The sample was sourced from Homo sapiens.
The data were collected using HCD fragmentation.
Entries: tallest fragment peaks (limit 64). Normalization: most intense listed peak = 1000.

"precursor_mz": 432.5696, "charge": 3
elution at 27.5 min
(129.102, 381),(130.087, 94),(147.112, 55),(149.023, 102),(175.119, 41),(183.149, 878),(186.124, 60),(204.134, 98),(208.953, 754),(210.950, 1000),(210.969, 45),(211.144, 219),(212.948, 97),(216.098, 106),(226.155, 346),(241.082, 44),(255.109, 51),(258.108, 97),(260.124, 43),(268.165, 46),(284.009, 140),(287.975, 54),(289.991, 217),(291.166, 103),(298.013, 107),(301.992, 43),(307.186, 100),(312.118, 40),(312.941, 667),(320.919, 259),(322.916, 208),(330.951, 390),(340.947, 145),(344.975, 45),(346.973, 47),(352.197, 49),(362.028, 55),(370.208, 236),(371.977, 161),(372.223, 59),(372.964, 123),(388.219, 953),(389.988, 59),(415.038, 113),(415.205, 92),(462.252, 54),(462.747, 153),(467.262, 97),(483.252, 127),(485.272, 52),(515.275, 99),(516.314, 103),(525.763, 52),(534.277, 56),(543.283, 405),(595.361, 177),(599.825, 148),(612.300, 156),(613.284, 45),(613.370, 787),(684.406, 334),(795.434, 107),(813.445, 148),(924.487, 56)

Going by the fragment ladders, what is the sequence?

Neutral mass 1294.687 Da (precursor m/z 432.5696, 3+).

Here is the y series, read from the C-terminus and starting from water plus a proton (19.018):
y1 147.112: +128.094 = K
y2 204.134: +57.022 = G
y3 291.166: +87.032 = S
y4 388.219: +97.053 = P
y5 516.314: +128.095 = K
y6 613.370: +97.056 = P
y7 684.406: +71.036 = A
y8 813.445: +129.039 = E
The whole peptide (MH+) lies 482.25 above the last y ion, matching a gap that this step does not resolve

Here is the b series, read from the N-terminus and starting from a proton (1.007):
b2 211.144: +210.137 = a gap (could be L/I + P, in either order)
b3 268.165: +57.021 = G
b5 483.252: +215.087 = a gap (could be N + T, or Q + S, in either order)
b6 612.300: +129.048 = E

Reading, N- to C-terminus: <210.137>G<215.087>EAPKPSGK (unresolved stretches are given as masses).

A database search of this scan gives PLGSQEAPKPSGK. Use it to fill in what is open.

210.137: PL, 210.137 by calculation
215.087: SQ, 215.091 by calculation
Whole peptide: calculated 1294.688 Da, measured 1294.687.

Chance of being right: 0.99
Fragment ions: y1-18 = 129.102, y1-17 = 130.087, y1 = 147.112, a2 = 183.149, y2-18 = 186.124, y2 = 204.134, b2 = 211.144, SQ internal = 216.098, PK internal = 226.155, QE internal = 258.108, b3 = 268.165, y3 = 291.166, y6^2 = 307.186, y4-18 = 370.208, y4 = 388.219, y9-18^2 = 462.252, y9-17^2 = 462.747, PKPSG internal = 467.262, b5 = 483.252, y5 = 516.314, y11-18^2 = 534.277, y11^2 = 543.283, y6-18 = 595.361, y12^2 = 599.825, b6 = 612.300, y6 = 613.370, y7 = 684.406, y8-18 = 795.434, y8 = 813.445, y9-17 = 924.487